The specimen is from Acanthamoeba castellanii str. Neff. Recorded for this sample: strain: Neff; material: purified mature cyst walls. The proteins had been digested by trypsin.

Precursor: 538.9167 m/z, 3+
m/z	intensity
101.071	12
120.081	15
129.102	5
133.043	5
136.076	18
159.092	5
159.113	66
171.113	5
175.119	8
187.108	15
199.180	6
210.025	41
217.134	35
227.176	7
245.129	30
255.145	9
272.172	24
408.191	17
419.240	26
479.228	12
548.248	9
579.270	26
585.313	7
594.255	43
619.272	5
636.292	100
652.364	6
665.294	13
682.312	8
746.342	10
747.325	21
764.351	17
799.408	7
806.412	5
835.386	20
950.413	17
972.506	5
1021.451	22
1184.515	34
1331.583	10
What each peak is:
636.292,y5
159.113,a2
594.255,internal PFYAD
217.134,internal PF-CO
1184.515,y10
245.129,internal PF
579.270,y4
419.240,y3
272.172,y2
1021.451,y9
747.325,y6-NH3
835.386,y7
136.076,immonium Y
764.351,y6
950.413,y8
408.191,internal PFY
187.108,b2
120.081,immonium F
665.294,internal PFYADA
101.071,immonium Q
479.228,internal PFYA
1331.583,y11
255.145,y2-NH3
175.119,y1
133.043,immonium C(cam)
619.272,y5-NH3
Suggested sequence: SVPFYADAQGC(+57.02)FPR
Assignment confidence: very strong
PTMs: carbamidomethylation on C11 | Molecular formula: C73H103N19O21S | Monoisotopic mass: 1613.7297 Da | Share of listed intensity explained: 83% | Bonds covered: 12 of 13 | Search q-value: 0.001 | Specificity: one end was not made by the enzyme | Order taken from the database: S1-V2